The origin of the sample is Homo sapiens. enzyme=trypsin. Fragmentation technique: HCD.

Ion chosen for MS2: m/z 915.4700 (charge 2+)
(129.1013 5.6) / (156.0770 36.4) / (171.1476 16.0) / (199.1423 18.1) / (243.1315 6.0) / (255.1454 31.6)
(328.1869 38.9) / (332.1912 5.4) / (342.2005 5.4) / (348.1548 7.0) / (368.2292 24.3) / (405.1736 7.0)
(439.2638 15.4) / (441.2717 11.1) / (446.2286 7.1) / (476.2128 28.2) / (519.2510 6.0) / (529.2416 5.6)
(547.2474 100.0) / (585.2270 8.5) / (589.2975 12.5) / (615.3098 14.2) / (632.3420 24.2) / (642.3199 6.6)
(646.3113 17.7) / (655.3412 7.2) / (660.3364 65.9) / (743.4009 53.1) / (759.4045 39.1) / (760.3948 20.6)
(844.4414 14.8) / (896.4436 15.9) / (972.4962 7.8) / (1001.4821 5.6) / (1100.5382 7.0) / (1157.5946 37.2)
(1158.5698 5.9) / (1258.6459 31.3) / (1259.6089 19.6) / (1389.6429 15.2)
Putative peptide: VVELMTGGAQTPVTNANK
Posterior probability: 0.90
Mods: none
Molecular formula: C77H132N22O27S
Calculated mass: 1828.9353 Da
Intensity explained: 32%
Source protein: Apoptosis-resistant E3 ubiquitin protein ligase 1 (AREL1, O15033)
Position in protein: 639-656
Measured neutral mass: 1828.925 Da
Fragment annotation: 332.1912 -> y3 +ANK, 446.2286 -> y4 +N, 743.4009 -> y7 +PVT, 844.4414 -> y8 +T, 972.4962 -> y9 +Q, 1157.5946 -> y12 +GGA, 1258.6459 -> y13 +T, 199.1423 -> b2 +VV, 328.1869 -> b3 +E, 441.2717 -> b4 +L, 129.1013 -> y1-H2O, 655.3412 -> b6-H2O, 171.1476 -> a2, 342.2005 -> internal VEL